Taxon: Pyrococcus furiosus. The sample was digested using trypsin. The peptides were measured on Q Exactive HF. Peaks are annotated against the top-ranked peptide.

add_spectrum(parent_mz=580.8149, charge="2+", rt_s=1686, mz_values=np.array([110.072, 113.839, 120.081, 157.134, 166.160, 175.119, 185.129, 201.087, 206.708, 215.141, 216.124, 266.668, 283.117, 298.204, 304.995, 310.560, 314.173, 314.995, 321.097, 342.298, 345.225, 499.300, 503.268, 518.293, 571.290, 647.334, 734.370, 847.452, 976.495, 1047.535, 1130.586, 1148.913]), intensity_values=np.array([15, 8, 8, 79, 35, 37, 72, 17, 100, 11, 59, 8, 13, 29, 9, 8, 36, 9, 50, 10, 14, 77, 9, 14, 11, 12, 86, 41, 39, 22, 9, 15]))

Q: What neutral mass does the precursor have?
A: Neutral mass: 1159.615 Da; formula: (m/z − 1.00728) × 2.

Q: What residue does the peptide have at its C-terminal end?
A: R, that is, arginine.

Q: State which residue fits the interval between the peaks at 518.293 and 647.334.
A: They sit 129.041 apart, and that matches glutamate (E) (residue mass 129.043).

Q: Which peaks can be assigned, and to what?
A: 734.370: y6, 157.134: a2, 185.129: b2, 847.452: y7, 976.495: y8, 175.119: y1, 314.173: b3, 1047.535: y9, 201.087: internal AE, 518.293: y4, 647.334: y5, 215.141: internal TL

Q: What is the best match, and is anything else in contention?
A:
* LAELSEETLR (0.99)

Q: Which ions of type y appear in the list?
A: y1, y4, y5, y6, y7, y8 and y9.